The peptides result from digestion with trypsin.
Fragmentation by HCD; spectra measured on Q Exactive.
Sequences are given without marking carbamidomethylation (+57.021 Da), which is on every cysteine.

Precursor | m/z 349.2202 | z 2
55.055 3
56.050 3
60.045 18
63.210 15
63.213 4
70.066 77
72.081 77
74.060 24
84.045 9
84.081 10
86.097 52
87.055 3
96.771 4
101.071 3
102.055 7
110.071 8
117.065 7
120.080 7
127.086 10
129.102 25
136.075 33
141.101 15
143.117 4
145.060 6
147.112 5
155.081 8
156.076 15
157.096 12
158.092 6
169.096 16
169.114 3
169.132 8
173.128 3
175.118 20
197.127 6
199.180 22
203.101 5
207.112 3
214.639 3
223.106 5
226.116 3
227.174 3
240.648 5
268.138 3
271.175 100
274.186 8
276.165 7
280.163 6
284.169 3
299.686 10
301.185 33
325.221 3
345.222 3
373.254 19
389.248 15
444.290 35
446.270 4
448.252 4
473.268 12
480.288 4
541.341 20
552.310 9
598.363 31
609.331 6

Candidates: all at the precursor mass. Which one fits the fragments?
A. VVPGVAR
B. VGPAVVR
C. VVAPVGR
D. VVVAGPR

VGPAVVR, labeled B.

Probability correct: 99%
Fragment annotation: 70.07: imm(P), 72.08: imm(V), 127.09: GP-CO internal, 129.10: a2, 141.10: PA-CO internal, 155.08: GP internal, 157.10: b2, 158.09: y1-NH3, 169.10: PA internal, 175.12: y1, 226.12: GPA internal, 271.18: y5^2+, 274.19: y2, 299.69: y6^2+, 373.25: y3, 444.29: y4, 541.34: y5, 598.36: y6